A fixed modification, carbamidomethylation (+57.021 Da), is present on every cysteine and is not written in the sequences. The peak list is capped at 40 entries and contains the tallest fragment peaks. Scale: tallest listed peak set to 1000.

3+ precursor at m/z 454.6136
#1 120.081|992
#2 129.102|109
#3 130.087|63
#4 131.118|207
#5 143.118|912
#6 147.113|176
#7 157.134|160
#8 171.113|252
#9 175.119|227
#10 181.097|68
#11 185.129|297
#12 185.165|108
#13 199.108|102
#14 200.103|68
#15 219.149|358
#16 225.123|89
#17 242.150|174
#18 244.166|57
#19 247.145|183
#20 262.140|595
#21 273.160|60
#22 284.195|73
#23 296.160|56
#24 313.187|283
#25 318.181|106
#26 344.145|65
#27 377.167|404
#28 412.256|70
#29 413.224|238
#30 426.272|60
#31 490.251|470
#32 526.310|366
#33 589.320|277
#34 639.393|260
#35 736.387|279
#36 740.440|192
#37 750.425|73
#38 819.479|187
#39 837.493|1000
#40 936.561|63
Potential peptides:
- IQALVPTILTHR (99%)
Modified residues: none | Chemical formula: C62H108N18O16 | Calculated monoisotopic mass: 1360.8191 Da | Mass error: -0.1 ppm | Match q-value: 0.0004 | Precursor neutral mass: 1360.819 Da
Identified fragments: 837.493 -> y7 | 526.310 -> y4 | 313.187 -> b3 | 639.393 -> y5 | 413.224 -> y3 | 175.119 -> y1 | 740.440 -> y6 | 819.479 -> y7-H2O | 242.150 -> b2 | 225.123 -> b2-NH3 | 284.195 -> int(ALV) | 412.256 -> int(QALV) | 936.561 -> y8 | 426.272 -> b4 | 296.160 -> b3-NH3

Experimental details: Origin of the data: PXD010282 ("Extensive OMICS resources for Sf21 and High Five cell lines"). Organisms in this study: Spodoptera frugiperda and Trichoplusia ni. Sample details: strain: Sf21; material: cells; extract: tryptic peptides, high pH reversed-phase prefractionated; method: MaxQuant Andromeda peak list, HCD FTMS. The protease used was trypsin. The software merged each recognised isotope cluster into one peak at charge 1.